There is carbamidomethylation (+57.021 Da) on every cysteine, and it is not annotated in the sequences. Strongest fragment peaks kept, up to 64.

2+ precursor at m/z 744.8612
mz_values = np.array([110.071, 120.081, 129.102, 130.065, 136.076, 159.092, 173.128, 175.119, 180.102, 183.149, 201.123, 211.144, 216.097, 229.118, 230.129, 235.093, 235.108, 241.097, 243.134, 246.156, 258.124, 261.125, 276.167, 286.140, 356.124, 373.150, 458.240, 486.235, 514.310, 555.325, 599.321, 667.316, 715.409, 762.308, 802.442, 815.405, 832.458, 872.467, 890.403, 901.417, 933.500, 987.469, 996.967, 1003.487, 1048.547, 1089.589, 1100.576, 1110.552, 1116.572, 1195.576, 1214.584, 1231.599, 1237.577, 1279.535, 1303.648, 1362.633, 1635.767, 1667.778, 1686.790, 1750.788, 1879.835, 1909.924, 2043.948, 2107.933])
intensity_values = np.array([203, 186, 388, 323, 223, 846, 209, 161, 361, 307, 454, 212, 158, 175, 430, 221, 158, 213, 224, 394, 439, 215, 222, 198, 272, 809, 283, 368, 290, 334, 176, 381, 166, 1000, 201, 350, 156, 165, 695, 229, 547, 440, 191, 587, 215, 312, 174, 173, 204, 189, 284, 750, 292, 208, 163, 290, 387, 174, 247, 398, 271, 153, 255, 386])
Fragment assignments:
ion	m/z
y7+	762.308
Imm-W	159.092
b3+	373.150
y11+	1231.599
y8+	890.403
y9+	1003.487
b2+	258.124
a2+	230.129
b4+	486.235
a4+	458.240
y2+	235.093
y10+	1116.572
b5+	599.321
Possible identities:
- WADIIKPGCVNTD (99%)
Modified residues: only the fixed ones; Formula: C65H101N17O21S; Theoretical neutral mass: 1487.7079 Da; Precursor error: -0.0 ppm; Backbone bonds with an ion: 6 of 12; Precursor neutral mass: 1487.708 Da; Peptide ends: one end was not made by the enzyme; Residues whose order the peaks leave open: W1-A2, P7-N11, T12-D13

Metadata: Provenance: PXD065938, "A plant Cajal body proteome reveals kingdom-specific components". The sample was taken from Nicotiana benthamiana. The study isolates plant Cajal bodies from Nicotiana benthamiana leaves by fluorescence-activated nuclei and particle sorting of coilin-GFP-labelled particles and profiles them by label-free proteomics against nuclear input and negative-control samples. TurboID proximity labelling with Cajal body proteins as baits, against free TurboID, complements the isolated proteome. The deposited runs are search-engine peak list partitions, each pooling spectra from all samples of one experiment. Sample conditions: material: leaf nuclear fractions and isolated Cajal bodies; extract: fluorescence-activated sorted nuclei and particles, crosslink reversed; method: label-free, Orbitrap Exploris 480, top20 HCD; pooled peak list. Protease: trypsin. Processing: isotope clusters collapsed and converted to charge 1; other peaks left as measured.